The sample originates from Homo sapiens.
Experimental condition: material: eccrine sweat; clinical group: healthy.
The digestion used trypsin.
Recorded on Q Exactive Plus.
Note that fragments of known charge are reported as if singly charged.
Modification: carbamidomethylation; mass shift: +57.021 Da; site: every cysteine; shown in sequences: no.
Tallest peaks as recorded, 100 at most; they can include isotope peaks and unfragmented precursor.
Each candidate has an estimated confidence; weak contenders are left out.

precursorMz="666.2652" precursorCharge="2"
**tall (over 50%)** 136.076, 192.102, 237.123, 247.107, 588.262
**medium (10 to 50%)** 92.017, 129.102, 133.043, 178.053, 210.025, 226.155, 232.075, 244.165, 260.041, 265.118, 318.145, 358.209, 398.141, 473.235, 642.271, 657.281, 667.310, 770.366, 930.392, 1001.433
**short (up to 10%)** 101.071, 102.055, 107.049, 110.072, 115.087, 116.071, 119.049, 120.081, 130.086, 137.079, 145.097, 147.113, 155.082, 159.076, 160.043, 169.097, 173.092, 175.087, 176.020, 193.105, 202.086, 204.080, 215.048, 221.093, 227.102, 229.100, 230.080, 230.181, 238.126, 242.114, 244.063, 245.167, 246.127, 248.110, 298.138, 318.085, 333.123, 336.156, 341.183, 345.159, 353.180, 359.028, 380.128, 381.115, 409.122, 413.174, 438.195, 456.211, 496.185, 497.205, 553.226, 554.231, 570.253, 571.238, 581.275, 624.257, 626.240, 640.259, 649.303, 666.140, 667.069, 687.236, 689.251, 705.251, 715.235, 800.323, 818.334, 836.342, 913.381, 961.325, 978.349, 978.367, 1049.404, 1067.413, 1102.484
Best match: TYASYYCM[Oxidation]EK
Match probability: 80%
Ions assigned: 147.113 y1 +K, 1067.413 y8, 265.118 b2 +TY, 336.156 b3 +A, 129.102 y1-18, 130.086 y1-17, 978.367 y7-18, 1049.404 y8-18, 247.107 b2-18, 318.145 b3-18, 237.123 a2, 102.055 E immonium, 133.043 C(cam) immonium, 136.076 Y immonium, 137.079 Y immonium M+1, 238.126 a2 M+1, 248.110 b2-18 M+1